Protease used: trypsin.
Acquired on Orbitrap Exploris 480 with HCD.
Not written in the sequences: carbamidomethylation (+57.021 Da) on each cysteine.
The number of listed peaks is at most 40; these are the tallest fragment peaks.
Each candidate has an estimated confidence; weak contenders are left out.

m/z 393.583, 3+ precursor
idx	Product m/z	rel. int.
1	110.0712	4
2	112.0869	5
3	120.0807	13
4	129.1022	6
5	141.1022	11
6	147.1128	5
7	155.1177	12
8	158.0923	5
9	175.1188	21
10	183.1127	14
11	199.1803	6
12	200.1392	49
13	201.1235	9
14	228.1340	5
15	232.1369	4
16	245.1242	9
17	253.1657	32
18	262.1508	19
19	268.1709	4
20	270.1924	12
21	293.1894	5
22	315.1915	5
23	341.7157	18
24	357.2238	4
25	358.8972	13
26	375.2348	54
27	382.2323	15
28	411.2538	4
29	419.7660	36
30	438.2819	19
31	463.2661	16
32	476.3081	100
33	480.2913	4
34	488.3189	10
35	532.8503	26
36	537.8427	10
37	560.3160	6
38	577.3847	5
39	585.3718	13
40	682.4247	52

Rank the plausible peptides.
* NLLRPPIISR: 0.99

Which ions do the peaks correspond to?
y1 = 175.1188, y2 = 262.1508, y3 = 375.2348, y4 = 488.3189, y5 = 585.3718, y5++ = 293.1894, y6 = 682.4247, y6++ = 341.7157, y7++ = 419.7660, y8++ = 476.3081, y9++ = 532.8503, b2 = 228.1340, y1-NH3 = 158.0923, y2-NH3 = 245.1242, y3-H2O = 357.2238, y7-NH3++ = 411.2538, b4-NH3 = 480.2913, a2 = 200.1392, internal-IS-H2O = 183.1127, internal-IS = 201.1235, internal-LR = 270.1924, imm. R-NH3 = 112.0869